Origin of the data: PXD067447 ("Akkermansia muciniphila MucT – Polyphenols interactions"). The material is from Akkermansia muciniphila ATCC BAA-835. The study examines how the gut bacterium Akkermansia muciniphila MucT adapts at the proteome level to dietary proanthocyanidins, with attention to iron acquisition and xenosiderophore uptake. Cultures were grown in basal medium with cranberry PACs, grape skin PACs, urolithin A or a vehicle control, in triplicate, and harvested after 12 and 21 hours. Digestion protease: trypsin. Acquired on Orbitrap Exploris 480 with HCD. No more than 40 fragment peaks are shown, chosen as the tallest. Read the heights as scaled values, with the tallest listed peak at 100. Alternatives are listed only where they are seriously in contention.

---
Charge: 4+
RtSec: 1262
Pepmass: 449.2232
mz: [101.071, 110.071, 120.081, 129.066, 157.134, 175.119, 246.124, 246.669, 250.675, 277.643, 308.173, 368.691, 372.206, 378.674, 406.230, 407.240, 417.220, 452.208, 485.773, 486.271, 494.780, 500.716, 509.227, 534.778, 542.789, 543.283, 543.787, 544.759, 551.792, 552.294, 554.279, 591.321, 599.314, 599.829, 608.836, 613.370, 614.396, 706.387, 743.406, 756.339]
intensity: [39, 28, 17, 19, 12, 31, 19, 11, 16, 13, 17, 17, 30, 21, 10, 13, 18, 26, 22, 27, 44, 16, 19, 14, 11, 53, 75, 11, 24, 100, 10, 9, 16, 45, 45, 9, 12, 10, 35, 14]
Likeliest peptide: GLHVLGEANFSDHGANR (confidence 0.99)
PTMs: none
Elemental formula: C76H116N26O25
Precursor error: +1.8 ppm
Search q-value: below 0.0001
Protein: succinate dehydrogenase (Amuc_0985, B2UQS9)
Residues: 434-450
Protein's organism: Akkermansia muciniphila
Measured neutral mass: 1792.864 Da
Order not fixed by the main ion series: G1-H3, L5-E7, S11-D12, G14-N16
Marked peaks: 110.071 [imm(H)]; 120.081 [imm(F)]; 175.119 [y1]; 277.643 [y5^2+]; 308.173 [b3]; 378.674 [y7^2+]; 407.240 [b4]; 417.220 [y4]; 452.208 [y8^2+]; 500.716 [y9-NH3^2+]; 509.227 [y9^2+]; 554.279 [y5]; 706.387 [b7]; 756.339 [y7]